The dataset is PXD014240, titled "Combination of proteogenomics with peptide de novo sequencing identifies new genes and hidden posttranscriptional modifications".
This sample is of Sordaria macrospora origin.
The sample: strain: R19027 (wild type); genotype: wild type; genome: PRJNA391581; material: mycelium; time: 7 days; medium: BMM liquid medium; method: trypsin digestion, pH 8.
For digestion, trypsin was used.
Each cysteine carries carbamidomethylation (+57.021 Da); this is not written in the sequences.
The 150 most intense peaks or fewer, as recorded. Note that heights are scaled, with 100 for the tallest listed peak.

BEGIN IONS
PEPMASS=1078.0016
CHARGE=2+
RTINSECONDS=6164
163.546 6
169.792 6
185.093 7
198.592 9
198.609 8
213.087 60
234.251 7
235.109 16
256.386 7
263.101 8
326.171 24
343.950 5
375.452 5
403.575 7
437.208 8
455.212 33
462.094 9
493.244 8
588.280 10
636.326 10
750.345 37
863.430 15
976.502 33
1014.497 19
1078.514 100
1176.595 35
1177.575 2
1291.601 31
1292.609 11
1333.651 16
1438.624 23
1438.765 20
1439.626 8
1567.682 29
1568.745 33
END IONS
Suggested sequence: DFPDIEFDAELLDNTCLK
Confidence: 0.90
PTMs: only the fixed ones
Formula: C95H143N21O34S
Mass error: +2.8 ppm
Share of listed intensity explained: 36%
Cleavages seen: 6 of 17
Protein: Isocitrate dehydrogenase [NAD] subunit 2, mitochondrial (SMACR_00855, A0A8S9A8N9)
Protein's organism: Sordaria macrospora
Precursor neutral mass: 2153.989 Da
Residues the ladder does not order: D1-F2, P3-F7, A9-E10, D13-K18
Peaks accounted for:
- 750.345: y6
- 863.430: y7
- 976.502: y8
- 1176.595: y10
- 1291.601: y11
- 263.101: b2
- 235.109: a2
- 326.171: int(PDI)
- 455.212: int(PDIE)
- 1292.609: y11 13C